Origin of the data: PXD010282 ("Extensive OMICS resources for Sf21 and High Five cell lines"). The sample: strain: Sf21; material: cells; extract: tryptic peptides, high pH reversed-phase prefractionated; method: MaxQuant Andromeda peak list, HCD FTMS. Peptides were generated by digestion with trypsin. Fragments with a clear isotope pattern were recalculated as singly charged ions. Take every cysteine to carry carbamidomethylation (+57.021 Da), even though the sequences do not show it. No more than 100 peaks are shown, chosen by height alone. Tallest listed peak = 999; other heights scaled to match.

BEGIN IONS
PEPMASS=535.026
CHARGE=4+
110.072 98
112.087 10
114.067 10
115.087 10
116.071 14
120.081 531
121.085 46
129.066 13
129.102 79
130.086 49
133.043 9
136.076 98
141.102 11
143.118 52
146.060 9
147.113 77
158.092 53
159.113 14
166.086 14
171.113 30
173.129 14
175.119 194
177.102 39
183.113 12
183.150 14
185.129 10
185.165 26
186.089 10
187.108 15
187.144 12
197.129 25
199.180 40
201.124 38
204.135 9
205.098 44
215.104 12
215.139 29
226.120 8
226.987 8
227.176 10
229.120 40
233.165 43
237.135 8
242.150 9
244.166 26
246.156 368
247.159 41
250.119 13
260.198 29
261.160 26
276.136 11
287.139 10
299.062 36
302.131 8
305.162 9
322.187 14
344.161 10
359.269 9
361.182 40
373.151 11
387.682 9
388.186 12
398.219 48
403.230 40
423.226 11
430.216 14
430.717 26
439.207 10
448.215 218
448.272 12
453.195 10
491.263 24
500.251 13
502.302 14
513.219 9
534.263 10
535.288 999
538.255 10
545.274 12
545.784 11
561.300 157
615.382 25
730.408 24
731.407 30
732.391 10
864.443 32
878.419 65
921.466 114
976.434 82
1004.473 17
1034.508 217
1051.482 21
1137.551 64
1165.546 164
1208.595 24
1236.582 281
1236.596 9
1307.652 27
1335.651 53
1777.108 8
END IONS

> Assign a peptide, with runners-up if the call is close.
- IFHVDEHVGMAVAGLISDAR	0.99

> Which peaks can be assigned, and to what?
y1 (175.119) | y2 (246.156) | y3 (361.182) | y4 (448.215) | y5 (561.300) | y7 (731.407) | b2 (261.160) | b3 (398.219) | b7 (878.419) | b9 (1034.508) | b10 (1165.546) | b11 (1236.582) | b12 (1335.651) | y1-NH3 (158.092) | a2 (233.165) | a10 (1137.551) | a11 (1208.595) | a12 (1307.652) | int(AG) (129.066) | int(AV-CO) (143.118) | int(AV) (171.113) | int(IS-CO) (173.129) | int(IS-H2O) (183.113) | int(VD-CO) (187.108) | int(LI-CO) (199.180) | int(IS) (201.124) | int(VD) (215.104) | int(LI) (227.176) | int(HV) (237.135) | int(AVA) (242.150) | Imm-H (110.072) | Imm-R-NH3 (112.087) | Imm-F (120.081) | Imm-F M+1 (121.085) | y2 M+1 (247.159)